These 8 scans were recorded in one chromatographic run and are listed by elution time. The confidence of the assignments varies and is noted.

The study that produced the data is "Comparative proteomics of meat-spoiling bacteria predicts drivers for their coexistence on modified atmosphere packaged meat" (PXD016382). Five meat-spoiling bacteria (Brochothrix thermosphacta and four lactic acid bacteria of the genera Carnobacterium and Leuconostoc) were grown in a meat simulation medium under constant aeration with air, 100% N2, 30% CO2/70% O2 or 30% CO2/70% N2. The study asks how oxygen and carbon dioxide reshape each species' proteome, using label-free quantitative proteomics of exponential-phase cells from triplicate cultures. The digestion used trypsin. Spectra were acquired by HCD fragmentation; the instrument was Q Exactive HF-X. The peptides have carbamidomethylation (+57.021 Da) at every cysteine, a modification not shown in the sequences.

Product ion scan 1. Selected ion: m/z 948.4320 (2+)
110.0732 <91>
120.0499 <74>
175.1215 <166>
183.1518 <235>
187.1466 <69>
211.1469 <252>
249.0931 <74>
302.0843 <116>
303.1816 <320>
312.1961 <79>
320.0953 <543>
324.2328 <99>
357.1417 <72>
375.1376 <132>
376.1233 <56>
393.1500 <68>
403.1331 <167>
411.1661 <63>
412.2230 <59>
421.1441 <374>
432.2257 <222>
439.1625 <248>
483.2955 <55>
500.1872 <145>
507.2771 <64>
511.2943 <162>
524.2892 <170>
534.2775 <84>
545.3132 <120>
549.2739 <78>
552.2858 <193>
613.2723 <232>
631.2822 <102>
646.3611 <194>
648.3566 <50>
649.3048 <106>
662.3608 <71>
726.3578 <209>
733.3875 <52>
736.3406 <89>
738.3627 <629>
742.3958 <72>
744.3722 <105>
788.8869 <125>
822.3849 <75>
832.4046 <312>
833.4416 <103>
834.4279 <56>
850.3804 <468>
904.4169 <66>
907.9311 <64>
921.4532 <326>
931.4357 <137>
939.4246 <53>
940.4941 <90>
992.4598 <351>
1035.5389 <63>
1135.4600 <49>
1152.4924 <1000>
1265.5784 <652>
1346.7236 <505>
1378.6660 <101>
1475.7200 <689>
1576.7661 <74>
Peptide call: N[+0.9840]GM[+15.9949]TPIICCGETLEQR
Confidence in the match: 0.99
Other contenders: none close
Modifications: deamidation on N1 and oxidation on M3; Precursor mass error: +14.3 ppm; Intensity explained: 63%; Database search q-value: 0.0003
Fragment assignments:
- 1152.4924: y9
- 1475.7200: y12
- 1265.5784: y10
- 738.3627: y12 2+
- 320.0953: b3
- 421.1441: b4
- 992.4598: y8
- 303.1816: y2
- 211.1469: internal-PI
- 183.1518: internal-PI-CO
- 613.2723: b6-H2O
- 432.2257: y3
- 726.3578: b7-H2O
- 646.3611: y5
- 403.1331: b4-H2O
- 175.1215: y1
- 500.1872: b5-H2O
- 788.8869: y13 2+
- 545.3132: y4
- 302.0843: b3-H2O
- 744.3722: b7
- 631.2822: b6
- 1378.6660: y11
- 324.2328: internal-PII
- 312.1961: internal-TPI
- 249.0931: internal-M[+15.9949]T
- 1576.7661: y13
- 393.1500: a4
- 939.4246: prec-H2O 2+
- 1135.4600: y9-NH3

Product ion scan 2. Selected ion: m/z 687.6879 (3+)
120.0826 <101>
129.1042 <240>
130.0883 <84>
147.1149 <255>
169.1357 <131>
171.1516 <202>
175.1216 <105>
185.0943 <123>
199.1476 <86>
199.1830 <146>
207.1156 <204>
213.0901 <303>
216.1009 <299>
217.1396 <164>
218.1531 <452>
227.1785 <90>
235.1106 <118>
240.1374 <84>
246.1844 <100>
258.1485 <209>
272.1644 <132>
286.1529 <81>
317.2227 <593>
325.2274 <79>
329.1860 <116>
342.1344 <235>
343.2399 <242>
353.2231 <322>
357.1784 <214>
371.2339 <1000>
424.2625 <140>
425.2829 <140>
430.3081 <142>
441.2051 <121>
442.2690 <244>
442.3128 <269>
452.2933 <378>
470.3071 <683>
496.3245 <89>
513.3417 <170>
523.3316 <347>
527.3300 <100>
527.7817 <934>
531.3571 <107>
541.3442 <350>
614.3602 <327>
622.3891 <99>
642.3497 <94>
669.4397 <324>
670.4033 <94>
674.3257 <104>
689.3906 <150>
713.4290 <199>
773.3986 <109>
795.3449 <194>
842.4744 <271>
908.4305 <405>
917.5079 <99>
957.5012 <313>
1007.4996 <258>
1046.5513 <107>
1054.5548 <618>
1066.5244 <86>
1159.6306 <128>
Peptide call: SFMDKGELVPDEVTN[-17.0265]GIVK
Confidence in the match: 0.70
Other contenders: none of these [0.30]
Fragment assignments:
- 527.7817: y10 2+
- 1054.5548: y10
- 908.4305: b8
- 614.3602: y6
- 957.5012: y9
- 842.4744: y8
- 1007.4996: b9
- 147.1149: y1
- 129.1042: y1-H2O
- 342.1344: internal-PDE
- 207.1156: a2
- 713.4290: y7
- 795.3449: b7
- 441.2051: internal-VPDE
- 235.1106: b2
- 120.0826: imm. F
- 246.1844: y2
- 130.0883: y1-NH3

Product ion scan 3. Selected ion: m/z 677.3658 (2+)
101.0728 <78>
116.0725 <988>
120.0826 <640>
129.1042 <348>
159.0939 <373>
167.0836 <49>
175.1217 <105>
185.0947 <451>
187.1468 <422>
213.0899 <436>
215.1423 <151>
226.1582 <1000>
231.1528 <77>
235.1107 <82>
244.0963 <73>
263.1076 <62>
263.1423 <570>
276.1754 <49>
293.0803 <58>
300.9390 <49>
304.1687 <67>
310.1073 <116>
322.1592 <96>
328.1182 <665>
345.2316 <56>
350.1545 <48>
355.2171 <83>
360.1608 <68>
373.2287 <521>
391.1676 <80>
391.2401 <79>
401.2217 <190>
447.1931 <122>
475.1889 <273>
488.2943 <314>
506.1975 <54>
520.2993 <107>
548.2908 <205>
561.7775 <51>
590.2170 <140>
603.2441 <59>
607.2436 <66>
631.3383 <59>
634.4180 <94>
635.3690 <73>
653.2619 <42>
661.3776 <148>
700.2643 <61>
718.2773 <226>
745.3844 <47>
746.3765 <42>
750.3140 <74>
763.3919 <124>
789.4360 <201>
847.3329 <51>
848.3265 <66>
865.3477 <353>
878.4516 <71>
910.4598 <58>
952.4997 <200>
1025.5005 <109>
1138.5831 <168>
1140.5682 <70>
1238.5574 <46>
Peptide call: TIWYQIFPER selected as M+1
Confidence in the match: 0.95
Other contenders: none close
Modifications: none; Intensity explained: 29%; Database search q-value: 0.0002
Fragment assignments:
- 120.0826: imm. F
- 373.2287: a3
- 187.1468: a2
- 159.0939: imm. W
- 548.2908: y4
- 789.4360: y6
- 952.4997: b7
- 401.2217: b3
- 1138.5831: y8
- 215.1423: b2
- 661.3776: y5
- 175.1217: y1
- 101.0728: imm. Q
- 304.1687: y2

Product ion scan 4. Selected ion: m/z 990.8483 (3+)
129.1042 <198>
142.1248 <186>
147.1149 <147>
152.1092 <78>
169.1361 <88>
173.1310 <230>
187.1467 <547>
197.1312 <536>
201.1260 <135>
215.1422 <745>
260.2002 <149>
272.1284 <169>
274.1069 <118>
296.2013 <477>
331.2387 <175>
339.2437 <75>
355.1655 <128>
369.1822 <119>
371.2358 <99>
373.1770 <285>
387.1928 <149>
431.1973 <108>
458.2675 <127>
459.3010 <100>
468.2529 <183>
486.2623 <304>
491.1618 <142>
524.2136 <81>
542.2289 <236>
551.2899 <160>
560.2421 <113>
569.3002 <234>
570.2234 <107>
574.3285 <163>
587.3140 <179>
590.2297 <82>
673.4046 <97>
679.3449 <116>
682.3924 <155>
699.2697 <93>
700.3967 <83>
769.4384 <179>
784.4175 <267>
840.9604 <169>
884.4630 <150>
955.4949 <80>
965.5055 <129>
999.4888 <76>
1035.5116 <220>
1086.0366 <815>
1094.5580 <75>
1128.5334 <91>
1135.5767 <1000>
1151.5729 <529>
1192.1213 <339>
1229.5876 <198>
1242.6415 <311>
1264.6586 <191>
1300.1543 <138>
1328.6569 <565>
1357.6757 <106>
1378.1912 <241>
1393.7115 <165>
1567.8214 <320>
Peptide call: LTVGDTIVTCNDLPIKTEDDFYQALK selected as M+1
Confidence in the match: 0.99
Other contenders: none close
Modifications: only the fixed ones; Intensity explained: 79%; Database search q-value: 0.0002; Protein match: Topological determinant of cell division (CKN69_00355, A0A7Z8G690)
Fragment assignments:
- 1135.5767: y19 2+
- 1086.0366: y18 2+
- 215.1422: b2
- 1328.6569: y23 2+
- 187.1467: a2
- 197.1312: b2-H2O
- 296.2013: b3-H2O
- 1192.1213: y20 2+
- 1567.8214: y13
- 1242.6415: y21 2+
- 486.2623: b5
- 373.1770: internal-TVGD
- 784.4175: y13 2+
- 1378.1912: y24 2+
- 569.3002: b6-H2O
- 173.1310: internal-TV-CO
- 1035.5116: y17 2+
- 129.1042: y1-H2O
- 1229.5876: y10
- 468.2529: b5-H2O
- 587.3140: b6
- 769.4384: y6
- 331.2387: y3
- 272.1284: internal-VGD
- 840.9604: y14 2+
- 682.3924: b7-H2O
- 884.4630: y7
- 387.1928: internal-GDTI
- 260.2002: y2
- 147.1149: y1
- 491.1618: internal-TCND
- 1300.1543: y22 2+
- 201.1260: internal-TV
- 458.2675: a5
- 274.1069: internal-GDT
- 679.3449: y11 2+
- 1357.6757: y11
- 459.3010: y4
- 371.2358: b4
- 1128.5334: y9
- 700.3967: b7
- 955.4949: y16 2+
- 999.4888: y8
- 339.2437: internal-PIK

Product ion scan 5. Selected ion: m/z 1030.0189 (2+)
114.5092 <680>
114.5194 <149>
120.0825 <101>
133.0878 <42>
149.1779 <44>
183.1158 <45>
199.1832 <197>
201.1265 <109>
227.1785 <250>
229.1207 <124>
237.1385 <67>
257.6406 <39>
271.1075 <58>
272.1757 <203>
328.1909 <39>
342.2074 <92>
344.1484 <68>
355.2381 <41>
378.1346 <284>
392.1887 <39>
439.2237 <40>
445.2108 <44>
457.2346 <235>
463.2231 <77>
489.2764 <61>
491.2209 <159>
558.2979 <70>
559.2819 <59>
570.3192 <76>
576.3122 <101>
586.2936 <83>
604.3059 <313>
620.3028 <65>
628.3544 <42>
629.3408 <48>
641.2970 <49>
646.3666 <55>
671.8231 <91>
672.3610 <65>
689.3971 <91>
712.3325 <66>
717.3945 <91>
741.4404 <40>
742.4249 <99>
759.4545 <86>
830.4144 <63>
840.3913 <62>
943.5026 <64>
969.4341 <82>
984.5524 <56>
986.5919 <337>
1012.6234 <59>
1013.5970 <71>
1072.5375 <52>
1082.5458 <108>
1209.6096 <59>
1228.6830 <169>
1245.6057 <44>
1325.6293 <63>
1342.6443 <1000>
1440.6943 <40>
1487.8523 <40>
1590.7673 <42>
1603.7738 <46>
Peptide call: LLFDDIPYLEQAQIEHD
Confidence in the match: 0.99
Other contenders: none close
Modifications: none; Precursor mass error: +13.9 ppm; Intensity explained: 45%; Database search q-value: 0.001; Protein match: Arginine deiminase (arcA, A0AAW8RAT9)
Fragment assignments:
- 1342.6443: y11
- 604.3059: b5
- 378.1346: internal-FDD
- 227.1785: b2
- 199.1832: a2
- 491.2209: internal-LFDD
- 120.0825: imm. F
- 576.3122: a5
- 717.3945: b6
- 689.3971: a6
- 671.8231: y11 2+
- 586.2936: b5-H2O
- 969.4341: y8
- 344.1484: internal-DDI
- 712.3325: y6
- 1325.6293: y11-NH3
- 840.3913: y7
- 489.2764: b4
- 271.1075: y2
- 641.2970: y5

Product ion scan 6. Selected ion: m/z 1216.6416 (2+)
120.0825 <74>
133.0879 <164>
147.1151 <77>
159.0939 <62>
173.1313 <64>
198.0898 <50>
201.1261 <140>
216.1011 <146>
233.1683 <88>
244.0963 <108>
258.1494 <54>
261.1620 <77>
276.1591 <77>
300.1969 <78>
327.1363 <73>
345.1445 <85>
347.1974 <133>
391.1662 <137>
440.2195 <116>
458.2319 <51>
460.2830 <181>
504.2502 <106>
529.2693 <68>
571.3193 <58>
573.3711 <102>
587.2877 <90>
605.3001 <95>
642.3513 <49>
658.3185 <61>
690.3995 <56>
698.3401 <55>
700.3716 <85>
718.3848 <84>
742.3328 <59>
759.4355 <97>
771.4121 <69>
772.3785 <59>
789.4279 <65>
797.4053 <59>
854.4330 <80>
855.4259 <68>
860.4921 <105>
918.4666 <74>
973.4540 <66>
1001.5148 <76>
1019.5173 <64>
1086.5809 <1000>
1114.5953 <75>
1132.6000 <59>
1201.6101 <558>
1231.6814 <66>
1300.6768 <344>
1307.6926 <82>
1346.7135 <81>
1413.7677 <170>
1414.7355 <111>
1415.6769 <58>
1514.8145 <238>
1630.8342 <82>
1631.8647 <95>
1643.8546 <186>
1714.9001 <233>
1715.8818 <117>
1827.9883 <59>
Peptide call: LFN[+0.9840]QTLAETLVDPETGEILAEK
Confidence in the match: 0.90
Other contenders: LFNQ[+0.9840]TLAETLVDPETGEILAEK [0.10]
The site of the modification is ambiguous.
Modifications: deamidation on N3; Precursor mass error: +13.0 ppm; Intensity explained: 74%; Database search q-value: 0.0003; Protein match: DNA-directed RNA polymerase subunit beta (rpoB, A0AAW8RC42)
Fragment assignments, assuming the first:
- 1086.5809: y10
- 1201.6101: y11
- 1300.6768: y12
- 1514.8145: y14
- 1714.9001: y16
- 1643.8546: y15
- 460.2830: y4
- 1413.7677: y13
- 216.1011: internal-N[+0.9840]Q-CO
- 391.1662: internal-FN[+0.9840]Q
- 347.1974: y3
- 244.0963: internal-N[+0.9840]Q
- 504.2502: b4
- 860.4921: y8
- 573.3711: y5
- 759.4355: y7
- 605.3001: b5
- 587.2877: b5-H2O
- 233.1683: a2
- 345.1445: internal-N[+0.9840]QT
- 700.3716: b6-H2O
- 718.3848: b6
- 1346.7135: b12
- 261.1620: b2
- 147.1151: y1
- 276.1591: y2
- 1001.5148: b9-H2O
- 1114.5953: b10-H2O
- 918.4666: b8
- 120.0825: imm. F
- 327.1363: internal-N[+0.9840]QT-H2O
- 771.4121: b7-H2O
- 1231.6814: b11
- 789.4279: b7
- 1019.5173: b9
- 1132.6000: b10
- 1827.9883: y17
- 258.1494: y2-H2O
- 458.2319: internal-N[+0.9840]QTL

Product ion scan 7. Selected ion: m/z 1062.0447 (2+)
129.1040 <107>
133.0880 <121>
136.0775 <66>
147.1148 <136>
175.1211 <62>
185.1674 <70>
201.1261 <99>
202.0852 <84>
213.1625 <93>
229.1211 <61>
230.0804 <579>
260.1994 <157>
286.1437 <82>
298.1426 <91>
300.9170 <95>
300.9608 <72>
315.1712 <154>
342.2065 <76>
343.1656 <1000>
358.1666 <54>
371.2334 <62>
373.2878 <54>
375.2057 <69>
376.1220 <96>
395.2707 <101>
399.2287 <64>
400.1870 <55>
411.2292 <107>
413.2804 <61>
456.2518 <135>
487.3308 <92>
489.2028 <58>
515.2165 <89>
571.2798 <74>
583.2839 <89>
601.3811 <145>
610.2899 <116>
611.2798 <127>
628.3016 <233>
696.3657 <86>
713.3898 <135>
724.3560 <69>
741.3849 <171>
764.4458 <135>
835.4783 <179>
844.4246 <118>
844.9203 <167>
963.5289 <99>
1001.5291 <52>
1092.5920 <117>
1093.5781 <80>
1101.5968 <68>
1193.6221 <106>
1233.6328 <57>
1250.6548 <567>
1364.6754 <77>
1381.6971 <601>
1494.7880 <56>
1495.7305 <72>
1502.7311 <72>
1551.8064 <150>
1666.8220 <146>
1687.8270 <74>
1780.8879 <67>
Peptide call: NDILDGIMGTEQAYNNILK selected as M+1
Confidence in the match: 0.99
Other contenders: none close
Modifications: none; Intensity explained: 72%; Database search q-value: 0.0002
Fragment assignments:
- 343.1656: b3
- 1381.6971: y12
- 230.0804: b2
- 1250.6548: y11
- 628.3016: b6
- 835.4783: y7
- 741.3849: b7
- 260.1994: y2
- 315.1712: a3
- 1551.8064: y14
- 1666.8220: y15
- 601.3811: y5
- 147.1148: y1
- 764.4458: y6
- 713.3898: a7
- 456.2518: b4
- 611.2798: b6-NH3
- 1092.5920: y9
- 610.2899: b6-H2O
- 129.1040: y1-H2O
- 1193.6221: y10
- 201.1261: internal-DI-CO
- 487.3308: y4
- 202.0852: a2
- 286.1437: internal-LDG
- 1364.6754: y12-NH3
- 342.2065: internal-DIL
- 571.2798: b5
- 724.3560: b7-NH3
- 136.0775: imm. Y
- 399.2287: internal-ILDG
- 229.1211: internal-DI
- 1233.6328: y11-NH3
- 1494.7880: y13
- 373.2878: y3

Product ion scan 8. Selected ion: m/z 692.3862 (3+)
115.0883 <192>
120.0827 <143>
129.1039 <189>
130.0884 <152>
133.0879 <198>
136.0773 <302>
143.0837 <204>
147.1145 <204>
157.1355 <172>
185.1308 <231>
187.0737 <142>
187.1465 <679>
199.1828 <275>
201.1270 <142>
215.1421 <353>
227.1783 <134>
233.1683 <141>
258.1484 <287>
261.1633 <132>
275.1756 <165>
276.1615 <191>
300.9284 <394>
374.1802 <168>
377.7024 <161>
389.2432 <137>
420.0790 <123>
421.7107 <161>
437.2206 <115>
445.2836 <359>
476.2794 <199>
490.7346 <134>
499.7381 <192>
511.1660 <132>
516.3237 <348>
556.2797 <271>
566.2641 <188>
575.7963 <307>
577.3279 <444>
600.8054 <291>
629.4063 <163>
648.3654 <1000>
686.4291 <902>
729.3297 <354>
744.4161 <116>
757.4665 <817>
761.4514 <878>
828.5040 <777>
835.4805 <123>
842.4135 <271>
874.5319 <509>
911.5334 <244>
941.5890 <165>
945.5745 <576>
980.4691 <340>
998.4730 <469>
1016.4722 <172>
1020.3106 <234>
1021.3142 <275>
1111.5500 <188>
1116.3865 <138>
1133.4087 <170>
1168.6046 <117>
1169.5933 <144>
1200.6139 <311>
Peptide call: DLHAEYLSSIALIATSIEK selected as M+1
Confidence in the match: 0.99
Other contenders: none close
Modifications: none; Intensity explained: 50%; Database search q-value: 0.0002
Fragment assignments:
- 648.3654: y6
- 761.4514: y7
- 945.5745: y9
- 874.5319: y8
- 998.4730: b9-H2O
- 577.3279: y5
- 729.3297: b6
- 1200.6139: b11
- 136.0773: imm. Y
- 600.8054: b11 2+
- 258.1484: y2-H2O
- 199.1828: internal-LI-CO
- 556.2797: b10-H2O 2+
- 842.4135: b7
- 185.1308: internal-IA
- 147.1145: y1
- 476.2794: y4
- 499.7381: b9-H2O 2+
- 276.1615: y2
- 129.1039: y1-H2O
- 1111.5500: b10-H2O
- 566.2641: b5
- 1016.4722: b9
- 157.1355: internal-IA-CO
- 421.7107: b7 2+
- 130.0884: y1-NH3
- 201.1270: a2
- 389.2432: y3
- 227.1783: internal-LI
- 744.4161: y7-NH3
- 437.2206: b4